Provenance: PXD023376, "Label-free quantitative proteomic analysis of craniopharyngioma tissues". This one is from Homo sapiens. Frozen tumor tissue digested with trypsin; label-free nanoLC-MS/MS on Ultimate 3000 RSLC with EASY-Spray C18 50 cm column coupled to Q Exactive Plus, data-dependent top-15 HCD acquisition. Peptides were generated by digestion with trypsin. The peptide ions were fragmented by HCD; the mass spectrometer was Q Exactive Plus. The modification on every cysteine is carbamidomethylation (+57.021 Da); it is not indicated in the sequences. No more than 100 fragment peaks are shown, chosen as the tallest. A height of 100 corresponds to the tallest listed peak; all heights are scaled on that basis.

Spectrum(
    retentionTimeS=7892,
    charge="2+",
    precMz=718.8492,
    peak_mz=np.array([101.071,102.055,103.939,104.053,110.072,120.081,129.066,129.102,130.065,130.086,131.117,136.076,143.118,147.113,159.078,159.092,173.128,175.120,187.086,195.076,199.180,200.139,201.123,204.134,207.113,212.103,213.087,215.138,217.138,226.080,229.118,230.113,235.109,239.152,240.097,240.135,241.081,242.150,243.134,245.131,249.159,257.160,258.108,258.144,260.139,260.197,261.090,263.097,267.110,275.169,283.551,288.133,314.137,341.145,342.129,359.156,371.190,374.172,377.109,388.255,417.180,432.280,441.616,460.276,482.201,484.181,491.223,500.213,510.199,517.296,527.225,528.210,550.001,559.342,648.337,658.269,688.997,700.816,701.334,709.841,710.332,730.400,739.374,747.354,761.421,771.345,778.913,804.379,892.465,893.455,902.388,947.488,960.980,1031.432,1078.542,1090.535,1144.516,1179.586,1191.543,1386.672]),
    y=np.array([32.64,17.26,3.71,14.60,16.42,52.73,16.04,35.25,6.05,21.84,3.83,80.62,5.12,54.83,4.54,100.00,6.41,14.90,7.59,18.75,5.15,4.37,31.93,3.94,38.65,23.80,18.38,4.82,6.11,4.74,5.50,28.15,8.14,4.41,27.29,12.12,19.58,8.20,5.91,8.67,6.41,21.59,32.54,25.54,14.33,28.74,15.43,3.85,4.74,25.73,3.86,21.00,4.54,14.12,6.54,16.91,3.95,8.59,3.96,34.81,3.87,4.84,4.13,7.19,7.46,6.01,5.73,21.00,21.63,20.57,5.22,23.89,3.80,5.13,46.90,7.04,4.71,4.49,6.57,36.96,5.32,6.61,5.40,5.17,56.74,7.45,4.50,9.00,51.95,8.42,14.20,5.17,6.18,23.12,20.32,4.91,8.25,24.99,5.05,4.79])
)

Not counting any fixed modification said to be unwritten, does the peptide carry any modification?
No reportable modification.

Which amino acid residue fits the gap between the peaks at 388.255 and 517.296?
Spacing 129.041 -> glutamate (E), residue mass 129.043.

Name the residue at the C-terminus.
Lysine, i.e. K.

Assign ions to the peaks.
159.092 → imm(W)
761.421 → y6+
147.113 → y1+
892.465 → y7+
648.337 → y5+
709.841 → precursor-H2O++
129.102 → y1-H2O+
388.255 → y3+
101.071 → a1+
258.108 → b2+
230.113 → a2+
240.097 → b2-H2O+
275.169 → y2+
258.144 → y2-NH3+
1179.586 → y9+
528.210 → b4-NH3+
1031.432 → b8-H2O+
130.086 → y1-NH3+
257.160 → y2-H2O+
288.133 → int TW
517.296 → y4+
1078.542 → y8+
241.081 → b2-NH3+
102.055 → imm(E)
359.156 → b3+
261.090 → int ME
104.053 → imm(M)
260.139 → int TW-CO
902.388 → b7-H2O+
341.145 → b3-H2O+
245.131 → int ML
374.172 → int LME
1144.516 → b9-H2O+
242.150 → int LQ
771.345 → b6-H2O+
658.269 → b5-H2O+
342.129 → b3-NH3+
217.138 → int ML-CO
243.134 → int EL
710.332 → precursor-NH3++
527.225 → b4-H2O+
215.138 → int EL-CO
371.190 → int ELQ

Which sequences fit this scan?
QETWMLMELQK
Reliability: 0.99

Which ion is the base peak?
Assignment for m/z 159.092: imm(W), i.e. the immonium ion of tryptophan.

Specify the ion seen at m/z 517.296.
m/z 517.296: y4+, the last 4 residues (ELQK), charge 1+.

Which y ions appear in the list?
y1, y2, y3, y4, y5, y6, y7, y8 and y9.